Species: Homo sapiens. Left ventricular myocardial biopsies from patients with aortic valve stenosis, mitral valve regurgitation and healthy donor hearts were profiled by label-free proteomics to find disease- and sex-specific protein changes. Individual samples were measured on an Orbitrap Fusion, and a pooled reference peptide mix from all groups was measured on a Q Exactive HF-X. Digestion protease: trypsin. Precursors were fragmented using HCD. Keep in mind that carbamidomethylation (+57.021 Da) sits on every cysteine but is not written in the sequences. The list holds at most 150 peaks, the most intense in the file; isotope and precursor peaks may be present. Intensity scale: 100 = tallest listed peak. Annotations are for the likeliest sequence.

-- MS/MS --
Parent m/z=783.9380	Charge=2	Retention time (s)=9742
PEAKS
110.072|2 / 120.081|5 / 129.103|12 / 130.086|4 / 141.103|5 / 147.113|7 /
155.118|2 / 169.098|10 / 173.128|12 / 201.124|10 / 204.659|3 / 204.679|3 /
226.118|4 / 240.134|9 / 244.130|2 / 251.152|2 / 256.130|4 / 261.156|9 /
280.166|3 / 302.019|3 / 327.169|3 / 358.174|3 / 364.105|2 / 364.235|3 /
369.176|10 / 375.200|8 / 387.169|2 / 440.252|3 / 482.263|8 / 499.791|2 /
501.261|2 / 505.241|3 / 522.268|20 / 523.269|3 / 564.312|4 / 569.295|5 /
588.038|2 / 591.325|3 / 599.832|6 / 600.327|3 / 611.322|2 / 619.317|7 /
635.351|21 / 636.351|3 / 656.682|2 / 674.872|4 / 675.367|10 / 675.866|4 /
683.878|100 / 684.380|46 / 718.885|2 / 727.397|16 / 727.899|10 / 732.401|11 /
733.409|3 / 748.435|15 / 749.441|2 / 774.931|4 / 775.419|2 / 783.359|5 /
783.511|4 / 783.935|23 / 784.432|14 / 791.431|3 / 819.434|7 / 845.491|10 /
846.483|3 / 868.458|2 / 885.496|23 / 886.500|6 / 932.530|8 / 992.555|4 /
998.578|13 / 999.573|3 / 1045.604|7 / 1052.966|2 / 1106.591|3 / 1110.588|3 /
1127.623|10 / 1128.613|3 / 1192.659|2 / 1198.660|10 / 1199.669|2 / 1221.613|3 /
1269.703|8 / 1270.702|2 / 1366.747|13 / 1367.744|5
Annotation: [(110.072, "Imm-H"), (120.081, "Imm-F"), (129.103, "y1-H2O"), (130.086, "y1-NH3"), (141.103, "internal PA-CO"), (147.113, "y1"), (169.098, "internal PA"), (173.128, "a2"), (201.124, "b2"), (240.134, "internal PAA"), (244.130, "y2-NH3"), (251.152, "internal LH"), (256.130, "internal SPA"), (261.156, "y2"), (280.166, "b3-H2O"), (327.169, "internal SPAA"), (358.174, "y3-NH3"), (364.235, "internal LHL"), (369.176, "internal PAAE"), (375.200, "y3"), (440.252, "b5"), (482.263, "internal PAAEL"), (499.791, "y8^2+"), (505.241, "y4-NH3"), (522.268, "y4"), (523.269, "y4 isotope"), (564.312, "y9^2+"), (569.295, "b6"), (591.325, "y10-NH3^2+"), (599.832, "y10^2+"), (619.317, "internal PAAELH"), (635.351, "y5"), (636.351, "y5 isotope"), (674.872, "y12-H2O^2+"), (675.367, "y12-NH3^2+"), (675.866, "y12-NH3^2+ isotope"), (683.878, "y12^2+"), (684.380, "y12^2+ isotope"), (718.885, "y13-NH3^2+"), (727.397, "y13^2+"), (727.899, "y13^2+ isotope"), (748.435, "y6"), (749.441, "y6 isotope"), (774.931, "precursor-H2O^2+"), (775.419, "precursor-NH3^2+"), (783.935, "precursor^2+"), (784.432, "precursor^2+ isotope"), (819.434, "b8"), (885.496, "y7"), (886.500, "y7 isotope"), (932.530, "b9"), (998.578, "y8"), (999.573, "y8 isotope"), (1045.604, "b10"), (1110.588, "y9-NH3"), (1127.623, "y9"), (1198.660, "y10"), (1199.669, "y10 isotope"), (1269.703, "y11"), (1270.702, "y11 isotope"), (1366.747, "y12"), (1367.744, "y12 isotope")]
Putative peptide: LSPAAELHLIFNNK (99%)
Modified residues: none | Chemical formula: C72H115N19O20 | Calculated monoisotopic mass: 1565.8566 Da | Explained intensity: 87% | Bonds covered: 13 of 13 | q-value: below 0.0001 | Protein's organism: Homo sapiens | Residues whose order the peaks leave open: none